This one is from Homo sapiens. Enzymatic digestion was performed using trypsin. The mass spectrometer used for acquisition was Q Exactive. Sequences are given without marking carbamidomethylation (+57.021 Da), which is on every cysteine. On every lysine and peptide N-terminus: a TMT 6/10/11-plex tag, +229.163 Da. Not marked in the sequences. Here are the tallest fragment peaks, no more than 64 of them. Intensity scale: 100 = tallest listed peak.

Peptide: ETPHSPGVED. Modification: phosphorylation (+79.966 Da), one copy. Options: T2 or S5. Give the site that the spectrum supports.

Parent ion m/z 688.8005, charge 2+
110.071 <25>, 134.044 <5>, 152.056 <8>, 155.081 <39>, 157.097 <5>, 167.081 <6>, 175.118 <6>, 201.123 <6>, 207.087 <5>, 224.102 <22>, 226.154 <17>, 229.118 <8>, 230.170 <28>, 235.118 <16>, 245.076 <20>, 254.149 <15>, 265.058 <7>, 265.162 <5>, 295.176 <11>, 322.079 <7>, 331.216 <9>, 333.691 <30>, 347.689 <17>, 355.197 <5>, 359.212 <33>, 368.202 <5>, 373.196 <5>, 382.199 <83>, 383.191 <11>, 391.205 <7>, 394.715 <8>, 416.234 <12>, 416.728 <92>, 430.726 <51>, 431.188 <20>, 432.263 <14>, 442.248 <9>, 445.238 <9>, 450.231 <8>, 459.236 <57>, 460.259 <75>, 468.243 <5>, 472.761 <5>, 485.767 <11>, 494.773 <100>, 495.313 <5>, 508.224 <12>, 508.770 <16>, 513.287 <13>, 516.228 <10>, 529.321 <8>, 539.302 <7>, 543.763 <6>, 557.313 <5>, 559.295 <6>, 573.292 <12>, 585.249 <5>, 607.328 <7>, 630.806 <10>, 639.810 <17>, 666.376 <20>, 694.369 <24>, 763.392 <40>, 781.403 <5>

Answer: S5 (ETPHS[Phospho]PGVED). b2 at 460.259, b3 at 557.313 and b4 at 694.369 will fit S5 but will not fit T2.

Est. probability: 99%
Identified fragments: 382.199: b5-H3PO4²⁺, 460.259: b2, 459.236: b7-H3PO4²⁺, 430.726: b6-H3PO4²⁺, 763.392: b5-H3PO4, 155.081: internal PG, 359.212: b1, 230.170: intact tag, 110.071: Imm-H, 694.369: b4, 431.188: b5²⁺, 666.376: a4, 245.076: y2-H2O, 639.810: parent-H3PO4²⁺, 235.118: internal PH, 508.770: b8-H3PO4²⁺, 254.149: internal PGV, 432.263: a2, 573.292: b9-H3PO4²⁺, 508.224: b7²⁺, 383.191: internal PGVE, 516.228: y5, 331.216: a1, 442.248: b2-H2O, 229.118: internal VE, 529.321: a3, 322.079: internal S[Phospho]PG, 539.302: b3-H2O, 265.058: internal S[Phospho]P, 201.123: internal VE-CO, 557.313: b3, 134.044: y1, 157.097: internal GV, 585.249: y6-H3PO4